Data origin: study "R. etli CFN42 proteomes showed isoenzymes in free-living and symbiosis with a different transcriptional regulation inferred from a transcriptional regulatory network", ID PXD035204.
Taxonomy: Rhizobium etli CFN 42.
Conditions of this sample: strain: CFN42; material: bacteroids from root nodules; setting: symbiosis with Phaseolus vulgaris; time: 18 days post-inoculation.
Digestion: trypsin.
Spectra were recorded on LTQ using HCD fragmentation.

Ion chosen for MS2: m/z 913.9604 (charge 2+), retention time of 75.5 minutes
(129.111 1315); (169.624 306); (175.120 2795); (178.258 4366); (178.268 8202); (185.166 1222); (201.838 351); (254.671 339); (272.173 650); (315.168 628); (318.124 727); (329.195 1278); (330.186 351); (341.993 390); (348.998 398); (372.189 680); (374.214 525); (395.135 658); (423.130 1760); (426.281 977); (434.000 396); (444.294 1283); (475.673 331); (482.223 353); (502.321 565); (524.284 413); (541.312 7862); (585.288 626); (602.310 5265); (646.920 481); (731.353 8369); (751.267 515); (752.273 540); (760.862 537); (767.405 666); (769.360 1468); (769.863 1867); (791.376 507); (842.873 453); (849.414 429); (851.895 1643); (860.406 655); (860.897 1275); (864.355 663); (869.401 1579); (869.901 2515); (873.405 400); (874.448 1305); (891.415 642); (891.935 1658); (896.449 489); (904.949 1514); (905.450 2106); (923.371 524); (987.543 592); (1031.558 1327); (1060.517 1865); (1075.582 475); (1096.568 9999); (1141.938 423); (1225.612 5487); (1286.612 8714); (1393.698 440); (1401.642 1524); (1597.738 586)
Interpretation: IVGRDPETLDEPAVC(cam)R (0.90)
Modified residues: carbamidomethylation on C15
Precursor error: +3.8 ppm
Backbone bonds with an ion: 7 of 15
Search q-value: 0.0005
Measured neutral mass: 1825.906 Da
Order not fixed by the main ion series: I1-R4, P6-E7, T8-D10, P12-A13, V14-C15
What each peak is:
y1 175.120
a2 185.166
y2-NH3 318.124
b4 426.281
b5-NH3 524.284
b5 541.312
y5-NH3 585.288
y5 602.310
y6 731.353
b7 767.405
prec-H2O 2+ 904.949
prec-NH3 2+ 905.450
y9 1060.517
b10 1096.568
b11 1225.612
y11 1286.612
b13 1393.698
y12 1401.642
y14-NH3 1597.738